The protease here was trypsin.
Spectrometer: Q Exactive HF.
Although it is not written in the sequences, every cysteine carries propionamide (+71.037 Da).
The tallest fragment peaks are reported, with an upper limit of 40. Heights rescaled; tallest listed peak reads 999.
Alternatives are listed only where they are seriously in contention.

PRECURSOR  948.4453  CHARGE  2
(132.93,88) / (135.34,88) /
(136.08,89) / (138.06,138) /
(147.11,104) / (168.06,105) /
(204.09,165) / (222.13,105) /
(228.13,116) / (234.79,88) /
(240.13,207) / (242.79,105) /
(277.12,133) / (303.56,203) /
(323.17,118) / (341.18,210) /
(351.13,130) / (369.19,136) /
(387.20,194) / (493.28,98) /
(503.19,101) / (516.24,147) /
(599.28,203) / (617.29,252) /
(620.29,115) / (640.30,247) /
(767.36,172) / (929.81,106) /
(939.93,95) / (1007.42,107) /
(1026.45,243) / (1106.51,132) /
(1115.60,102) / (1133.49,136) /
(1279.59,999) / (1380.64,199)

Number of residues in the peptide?
The peptide has 16 residues.

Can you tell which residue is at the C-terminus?
The residue is lysine (K).

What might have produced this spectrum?
(pyro)-QKFETPGVMQFTNEEK
How sure: high
Next best: nothing close

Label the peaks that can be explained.
y11 at 1279.59, b5 at 617.29, y11++ at 640.30, y8 at 1026.45, b2 at 240.13, b5-H2O at 599.28, y12 at 1380.64, b3 at 387.20, y6 at 767.36, b4 at 516.24, b3-H2O at 369.19, internal FE at 277.12, y5 at 620.29, b2-H2O at 222.13, y1 at 147.11, parent-NH3++ at 939.93

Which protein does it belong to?
2-oxoglutarate dehydrogenase complex component E1 (OGDH, Q148N0), residues 236 to 251; number of other genes with the same peptide: 1.

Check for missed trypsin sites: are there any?
Missed sites: 1, after K2.

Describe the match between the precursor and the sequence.
Since the calculated m/z is 948.4458, the error works out to -0.6 ppm.